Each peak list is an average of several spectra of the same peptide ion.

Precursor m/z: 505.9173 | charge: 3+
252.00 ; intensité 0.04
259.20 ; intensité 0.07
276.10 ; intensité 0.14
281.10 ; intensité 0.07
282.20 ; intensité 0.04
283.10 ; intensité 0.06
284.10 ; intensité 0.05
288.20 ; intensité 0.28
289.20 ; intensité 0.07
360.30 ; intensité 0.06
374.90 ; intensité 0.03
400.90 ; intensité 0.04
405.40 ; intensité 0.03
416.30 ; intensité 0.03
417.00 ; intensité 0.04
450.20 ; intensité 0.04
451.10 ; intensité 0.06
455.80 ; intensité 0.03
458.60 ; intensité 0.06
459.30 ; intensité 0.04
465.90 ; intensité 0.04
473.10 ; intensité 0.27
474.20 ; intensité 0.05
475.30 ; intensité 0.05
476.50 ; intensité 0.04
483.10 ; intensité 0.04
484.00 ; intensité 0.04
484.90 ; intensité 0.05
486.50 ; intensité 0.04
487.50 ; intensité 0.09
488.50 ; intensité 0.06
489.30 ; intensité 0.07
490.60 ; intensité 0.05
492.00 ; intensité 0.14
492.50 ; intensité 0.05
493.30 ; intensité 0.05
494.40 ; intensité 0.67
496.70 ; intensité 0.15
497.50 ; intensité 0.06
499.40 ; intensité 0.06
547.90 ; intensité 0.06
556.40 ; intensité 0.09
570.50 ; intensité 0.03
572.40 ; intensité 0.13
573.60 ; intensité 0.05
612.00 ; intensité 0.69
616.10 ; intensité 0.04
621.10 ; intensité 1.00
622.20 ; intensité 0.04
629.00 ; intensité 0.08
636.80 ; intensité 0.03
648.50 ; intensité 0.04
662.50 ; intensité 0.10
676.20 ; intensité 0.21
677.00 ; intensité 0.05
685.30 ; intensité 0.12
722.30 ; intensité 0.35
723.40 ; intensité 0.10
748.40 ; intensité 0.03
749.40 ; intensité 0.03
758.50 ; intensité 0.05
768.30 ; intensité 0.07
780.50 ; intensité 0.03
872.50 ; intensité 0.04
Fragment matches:
572.40	y5
685.30	y6 +L
492.00	y8^2+ +C(+57.02)H
556.40	y9^2+ +E
621.10	y10^2+ +E
276.10	b2 +FQ
612.00	y10-H2O^2+
662.50	b11-H2O^2+
473.10	y4 or b7^2+
573.60	y5 isotope
Best hit: FQEEC(+57.02)HLVLQGR
Confidence: very strong
Formula: C65H102N20O20S
Matched intensity: 40%
Cleavages seen: 5 of 11
Protein's organism: Schizosaccharomyces pombe
Residues the ladder does not order: F1-Q2, C5-H6, V8-R12

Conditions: Derived from Schizosaccharomyces pombe. Fragmentation was carried out by CID. Fragment m/z values are accurate only to about 0.5.